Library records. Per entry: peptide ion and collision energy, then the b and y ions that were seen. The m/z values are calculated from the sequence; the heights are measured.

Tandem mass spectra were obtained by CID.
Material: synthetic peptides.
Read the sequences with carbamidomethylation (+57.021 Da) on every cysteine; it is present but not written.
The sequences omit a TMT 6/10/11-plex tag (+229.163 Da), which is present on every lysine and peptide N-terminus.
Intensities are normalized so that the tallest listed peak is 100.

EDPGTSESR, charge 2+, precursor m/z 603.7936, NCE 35
262.151 11 y2
359.213 4 b1
474.240 90 b2
478.226 2 y4
571.292 15 b3
579.273 2 y5
628.314 1 b4
729.362 2 b5
733.348 100 y7
816.394 2 b6
848.374 2 y8
945.436 15 b7
1032.468 3 b8

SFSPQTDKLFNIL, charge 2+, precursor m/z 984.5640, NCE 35
317.202 18 b1
464.271 29 b2
551.303 65 b3
619.381 6 y5
675.377 59 b8++
709.416 6 y10++
731.919 100 b9++
776.414 18 b5
805.453 94 b10++
877.462 12 b6
919.017 18 b12++
976.639 65 y6
992.489 59 b7
1091.666 12 y7
1192.714 6 y8
1417.825 24 y10
1504.857 6 y11

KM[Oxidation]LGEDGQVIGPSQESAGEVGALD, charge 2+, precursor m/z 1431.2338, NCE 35
587.428 8 b1
660.320 2 y7
731.357 2 y8
734.464 3 b2
818.389 2 y9
847.548 4 b3
850.476 1 b12++
893.992 1 b13++
904.569 4 b4
947.432 1 y10
958.022 7 b14++
1022.543 13 b15++
1033.612 9 b5
1066.059 3 b16++
1075.490 1 y11
1101.578 12 b17++
1130.088 10 b18++
1148.639 88 b6
1162.522 26 y12
1194.609 48 b19++
1205.660 3 b7
1244.144 39 b20++
1259.575 14 y13
1272.654 21 b21++
1308.173 43 b22++
1316.596 68 y14
1333.719 32 b8
1364.715 34 b23++
1432.787 15 b9
1528.749 8 y16
1545.871 100 b10
1602.893 26 b11
1699.945 1 b12
1713.829 25 y18
1786.977 2 b13
1915.036 5 b14

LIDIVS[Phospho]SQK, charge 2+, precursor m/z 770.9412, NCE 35
343.254 19 b1
376.276 41 y1
429.220 2 y5++
456.338 19 b2
485.762 2 y6++
504.334 7 y2
543.276 4 y7++
571.365 100 b3
591.366 50 y3
599.818 7 y8++
684.449 33 b4
758.365 8 y4
783.518 19 b5
857.433 6 y5
970.517 29 y6
1037.548 4 b7
1085.544 10 y7
1165.607 11 b8
1198.628 7 y8

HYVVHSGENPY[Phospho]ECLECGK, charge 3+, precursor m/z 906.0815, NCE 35
315.184 1 b3++
367.229 6 b1
376.276 13 y1
433.297 28 y2
476.764 7 b6++
498.246 1 y6++
505.274 6 b7++
530.292 10 b2
562.768 1 y7++
569.796 28 b8++
593.328 48 y3
626.817 52 b9++
629.361 25 b3
675.344 14 b10++
684.282 8 y8++
722.370 54 y4
728.429 46 b4
732.809 100 y9++
789.830 10 y10++
796.858 25 b11++
835.455 29 y5
854.352 15 y11++
861.380 44 b12++
865.488 49 b5
882.862 14 y12++
926.378 8 y13++
941.395 22 b13++
952.520 21 b6
994.908 10 y14++
995.485 45 y6
997.937 28 b14++
1009.542 4 b7
1044.442 8 y15++
1062.458 44 b15++
1093.976 3 y16++
1124.528 25 y7
1138.584 16 b8
1142.474 12 b16++
1170.984 8 b17++
1175.508 9 y17++
1252.627 62 b9
1349.680 2 b10
1367.557 7 y8
1464.610 49 y9
1578.653 8 y10
1851.749 1 y13

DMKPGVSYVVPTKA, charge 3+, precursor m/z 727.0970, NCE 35
323.210 3 y4++
345.197 8 b1
417.251 6 b3++
447.313 7 y2
476.238 2 b2
494.289 4 b5++
503.810 1 y7++
543.823 17 b6++
548.361 4 y3
587.339 20 b7++
625.371 4 y10++
645.413 87 y4
668.870 59 b8++
673.898 6 y11++
718.405 48 b9++
744.482 23 y5
767.939 100 b10++
833.496 6 b3
843.550 10 y6
852.527 3 y12++
866.989 1 b12++
918.047 7 y13++
1006.613 6 y7
1093.646 7 y8
1346.788 3 y11
1435.802 1 b9
1534.870 3 b10

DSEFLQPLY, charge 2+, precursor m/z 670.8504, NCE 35
295.165 2 y2
392.218 65 y3
520.277 7 y4
561.272 1 b3
708.340 4 b4
821.424 10 b5
949.483 100 b6